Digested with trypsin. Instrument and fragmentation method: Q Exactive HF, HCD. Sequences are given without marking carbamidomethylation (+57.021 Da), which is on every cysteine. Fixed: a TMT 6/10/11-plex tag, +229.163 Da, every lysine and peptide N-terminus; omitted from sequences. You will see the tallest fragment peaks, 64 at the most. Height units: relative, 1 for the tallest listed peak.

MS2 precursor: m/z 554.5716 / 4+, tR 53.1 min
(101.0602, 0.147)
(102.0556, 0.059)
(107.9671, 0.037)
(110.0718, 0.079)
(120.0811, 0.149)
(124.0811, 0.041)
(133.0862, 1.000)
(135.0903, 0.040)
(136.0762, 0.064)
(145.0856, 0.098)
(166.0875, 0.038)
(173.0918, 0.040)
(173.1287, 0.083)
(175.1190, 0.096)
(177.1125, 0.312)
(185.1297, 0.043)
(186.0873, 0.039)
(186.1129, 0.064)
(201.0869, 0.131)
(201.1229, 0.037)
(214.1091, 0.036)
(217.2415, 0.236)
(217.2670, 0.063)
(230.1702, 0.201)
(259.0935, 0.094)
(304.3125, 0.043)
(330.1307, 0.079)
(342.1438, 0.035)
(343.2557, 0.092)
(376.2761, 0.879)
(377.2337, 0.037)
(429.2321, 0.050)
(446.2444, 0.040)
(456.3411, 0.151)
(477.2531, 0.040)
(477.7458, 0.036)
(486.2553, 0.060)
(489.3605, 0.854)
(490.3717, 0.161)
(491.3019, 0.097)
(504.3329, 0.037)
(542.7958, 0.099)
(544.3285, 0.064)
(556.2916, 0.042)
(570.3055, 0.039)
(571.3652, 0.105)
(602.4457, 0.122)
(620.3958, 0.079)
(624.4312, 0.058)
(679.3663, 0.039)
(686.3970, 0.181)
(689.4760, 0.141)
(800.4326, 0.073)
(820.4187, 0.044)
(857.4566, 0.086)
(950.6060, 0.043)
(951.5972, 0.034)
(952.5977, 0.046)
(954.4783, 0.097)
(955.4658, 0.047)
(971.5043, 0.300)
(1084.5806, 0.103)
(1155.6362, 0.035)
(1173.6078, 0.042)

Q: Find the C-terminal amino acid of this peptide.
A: That is lysine (K).

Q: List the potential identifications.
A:
1) LLDDNGNIAEELSILK [99%]

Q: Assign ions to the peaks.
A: 376.2761 = y1, 489.3605 = y2, 971.5043 = b7, 230.1702 = whole tag, 686.3970 = b4, 456.3411 = b2, 689.4760 = y4, 201.0869 = int(AE), 602.4457 = y3, 571.3652 = b3, 1084.5806 = b8, 954.4783 = b7-17, 259.0935 = int(EE), 343.2557 = b1, 857.4566 = b6, 173.1287 = int(LS-28), 330.1307 = int(AEE), 800.4326 = b5, 102.0556 = imm. E, 185.1297 = int(IA), 173.0918 = int(AE-28), 201.1229 = int(LS), 1155.6362 = b9